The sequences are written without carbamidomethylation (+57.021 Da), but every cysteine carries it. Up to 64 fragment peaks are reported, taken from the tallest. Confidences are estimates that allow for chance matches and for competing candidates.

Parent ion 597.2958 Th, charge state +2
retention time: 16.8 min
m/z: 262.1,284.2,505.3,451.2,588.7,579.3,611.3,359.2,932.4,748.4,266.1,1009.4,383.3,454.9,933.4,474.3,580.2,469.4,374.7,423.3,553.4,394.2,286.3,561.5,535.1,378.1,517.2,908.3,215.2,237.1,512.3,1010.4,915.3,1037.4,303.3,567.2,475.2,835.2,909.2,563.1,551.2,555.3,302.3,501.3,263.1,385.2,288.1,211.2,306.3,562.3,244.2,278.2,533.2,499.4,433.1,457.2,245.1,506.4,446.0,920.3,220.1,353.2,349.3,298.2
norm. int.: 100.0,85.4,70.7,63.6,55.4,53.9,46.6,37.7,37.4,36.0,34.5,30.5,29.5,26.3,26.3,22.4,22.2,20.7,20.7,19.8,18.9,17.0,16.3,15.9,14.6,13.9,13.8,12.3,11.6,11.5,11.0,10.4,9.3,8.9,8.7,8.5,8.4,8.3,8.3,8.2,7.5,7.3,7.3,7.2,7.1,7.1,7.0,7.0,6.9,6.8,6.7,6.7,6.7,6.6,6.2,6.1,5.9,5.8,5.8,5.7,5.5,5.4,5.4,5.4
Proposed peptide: AITCHHDALR (very strong)
Modified residues: only the fixed ones | Monoisotopic mass: 1192.5771 Da | Cleavages seen: 7 of 9 | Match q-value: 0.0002 | Protein's organism: Bacillus subtilis | Stretches of unproven order: A1-I2, L9-R10
Annotation:
m/z 505.3: y8++
m/z 588.7: prec-H2O++
m/z 611.3: y5
m/z 359.2: y3
m/z 748.4: y6
m/z 1009.4: y8
m/z 454.9: y7++
m/z 474.3: y4
m/z 374.7: y6++
m/z 286.3: b3
m/z 908.3: y7
m/z 1010.4: y8 13C
m/z 475.2: y4 13C
m/z 909.2: y7 13C
m/z 555.3: a5
m/z 288.1: y2
m/z 306.3: y5++
m/z 457.2: y4-NH3

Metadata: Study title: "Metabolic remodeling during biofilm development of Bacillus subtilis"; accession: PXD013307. The specimen is from Bacillus subtilis subsp. subtilis NCIB 3610 = ATCC 6051 = DSM 10. Conditions of this sample: strain: NCIB 3610; material: pellicle biofilm cells; time: 32 h. Proteolysis: trypsin. Fragmentation: HCD. Fragment tolerance: 0.5 m/z.